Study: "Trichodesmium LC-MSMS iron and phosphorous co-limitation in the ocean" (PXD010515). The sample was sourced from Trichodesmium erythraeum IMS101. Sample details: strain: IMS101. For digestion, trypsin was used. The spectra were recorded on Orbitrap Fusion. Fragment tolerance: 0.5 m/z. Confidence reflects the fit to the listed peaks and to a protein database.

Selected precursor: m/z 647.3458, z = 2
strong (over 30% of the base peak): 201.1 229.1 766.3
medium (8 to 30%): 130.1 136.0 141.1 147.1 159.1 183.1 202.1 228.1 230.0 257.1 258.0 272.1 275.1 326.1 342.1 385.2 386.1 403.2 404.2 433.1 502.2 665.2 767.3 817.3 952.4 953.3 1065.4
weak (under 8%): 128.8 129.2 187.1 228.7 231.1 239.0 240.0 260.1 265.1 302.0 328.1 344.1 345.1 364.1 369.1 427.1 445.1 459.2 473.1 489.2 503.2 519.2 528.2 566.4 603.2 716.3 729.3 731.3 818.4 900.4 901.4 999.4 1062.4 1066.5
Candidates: {"DILWTYVQQK": "secure, 99%"}
Chemical formula: C61H92N14O17; Matched intensity: 57%; Backbone bonds with an ion: 8 of 9; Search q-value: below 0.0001; From protein: Uncharacterized protein (Tery_4878, Q10VB6); Location: 42-51; Stretches of unproven order: D1-I2
Assignments: 147.1 = y1 +K, 275.1 = y2 +Q, 403.2 = y3 +Q, 502.2 = y4 +V, 665.2 = y5 +Y, 766.3 = y6 +T, 952.4 = y7 +W, 1065.4 = y8 +L, 229.1 = b2 +DI, 342.1 = b3 +L, 528.2 = b4 +W, 257.1 = y2-H2O, 385.2 = y3-H2O, 201.1 = a2, 136.0 = imm. Y, 159.1 = imm. W, 503.2 = y4 13C, 767.3 = y6 13C, 953.3 = y7 13C, 1066.5 = y8 13C